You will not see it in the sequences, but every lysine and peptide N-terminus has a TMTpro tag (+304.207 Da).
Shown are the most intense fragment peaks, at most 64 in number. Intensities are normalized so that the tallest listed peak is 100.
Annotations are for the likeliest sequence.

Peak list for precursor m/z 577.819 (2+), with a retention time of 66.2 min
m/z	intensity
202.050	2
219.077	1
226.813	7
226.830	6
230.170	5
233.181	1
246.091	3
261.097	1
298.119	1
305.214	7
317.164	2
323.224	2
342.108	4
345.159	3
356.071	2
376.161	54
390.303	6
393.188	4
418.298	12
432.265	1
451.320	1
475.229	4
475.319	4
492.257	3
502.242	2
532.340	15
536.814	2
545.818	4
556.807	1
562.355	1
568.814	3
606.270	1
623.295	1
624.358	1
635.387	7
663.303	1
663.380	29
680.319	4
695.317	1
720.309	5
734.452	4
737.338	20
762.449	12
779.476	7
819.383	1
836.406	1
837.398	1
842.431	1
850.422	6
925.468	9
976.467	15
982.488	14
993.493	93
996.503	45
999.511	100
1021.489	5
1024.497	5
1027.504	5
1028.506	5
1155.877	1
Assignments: 393.188 -> y2, 492.257 -> y3, 623.295 -> y4, 680.319 -> y5, 737.338 -> y6, 418.298 -> b1, 475.319 -> b2, 532.340 -> b3, 663.380 -> b4, 762.449 -> b5, 376.161 -> y2-17, 475.229 -> y3-17, 606.270 -> y4-17, 720.309 -> y6-17, 390.303 -> a1, 635.387 -> a4, 734.452 -> a5, 568.814 -> precursor-18^2, 246.091 -> internal GGM, 345.159 -> internal GGMV, 305.214 -> intact tag
Suggested sequence: LGGMVW[Dioxidation]R (confidence 90%)
Elemental formula: C45[13C]7H84N12[15N]2O13S; Monoisotopic mass: 1153.6239 Da; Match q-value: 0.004; Observed mass: 1153.623 Da

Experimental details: Digestion was done with trypsin. MS used: Orbitrap Fusion Lumos.